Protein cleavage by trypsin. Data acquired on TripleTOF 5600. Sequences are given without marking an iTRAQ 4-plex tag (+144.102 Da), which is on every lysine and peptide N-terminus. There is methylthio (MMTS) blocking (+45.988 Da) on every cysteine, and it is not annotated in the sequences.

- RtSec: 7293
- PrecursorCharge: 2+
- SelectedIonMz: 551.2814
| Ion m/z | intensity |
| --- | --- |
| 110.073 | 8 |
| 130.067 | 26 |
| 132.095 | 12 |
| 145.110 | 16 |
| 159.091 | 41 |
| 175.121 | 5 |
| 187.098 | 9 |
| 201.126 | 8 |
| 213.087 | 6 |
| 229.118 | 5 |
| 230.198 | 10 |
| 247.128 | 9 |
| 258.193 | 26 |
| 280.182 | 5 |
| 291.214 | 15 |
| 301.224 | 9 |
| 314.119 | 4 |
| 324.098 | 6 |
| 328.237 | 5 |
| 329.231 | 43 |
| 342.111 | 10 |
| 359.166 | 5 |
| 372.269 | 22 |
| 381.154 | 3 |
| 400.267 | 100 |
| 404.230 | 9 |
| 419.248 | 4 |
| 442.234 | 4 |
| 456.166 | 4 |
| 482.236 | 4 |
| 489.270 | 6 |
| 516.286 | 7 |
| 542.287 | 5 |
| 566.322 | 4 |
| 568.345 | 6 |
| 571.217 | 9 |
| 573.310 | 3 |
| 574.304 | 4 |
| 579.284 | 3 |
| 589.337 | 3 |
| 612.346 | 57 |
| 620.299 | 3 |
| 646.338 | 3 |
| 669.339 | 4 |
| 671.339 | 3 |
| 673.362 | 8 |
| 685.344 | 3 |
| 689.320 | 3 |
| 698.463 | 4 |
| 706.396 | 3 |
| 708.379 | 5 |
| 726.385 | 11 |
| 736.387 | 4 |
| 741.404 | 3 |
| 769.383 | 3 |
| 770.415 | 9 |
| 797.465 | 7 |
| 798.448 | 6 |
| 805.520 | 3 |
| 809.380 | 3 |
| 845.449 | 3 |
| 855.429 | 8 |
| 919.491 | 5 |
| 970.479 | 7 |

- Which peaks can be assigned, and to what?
  247.13 y2 +DL, 258.19 b1 +L, 329.23 b2 +A, 400.27 b3 +A, 612.35 b5 +PD, 970.48 b8 +WGD, 229.12 y2-H2O, 230.20 a1, 372.27 a3, 542.29 prec-H2O++, 213.09 PD internal, 571.22 PDWGD internal, 159.09 immonium W, 145.11 whole tag

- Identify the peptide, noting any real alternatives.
  * LAAPDWGDL (confidence 0.99)

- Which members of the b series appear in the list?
  b1, b2, b3, b5 and b8.

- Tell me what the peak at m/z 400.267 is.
  Ion: b3. m/z: 400.267. Corresponds to the first 3 residues (LAA), charge 1+.

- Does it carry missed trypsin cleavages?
  It has none.

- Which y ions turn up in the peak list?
  y2.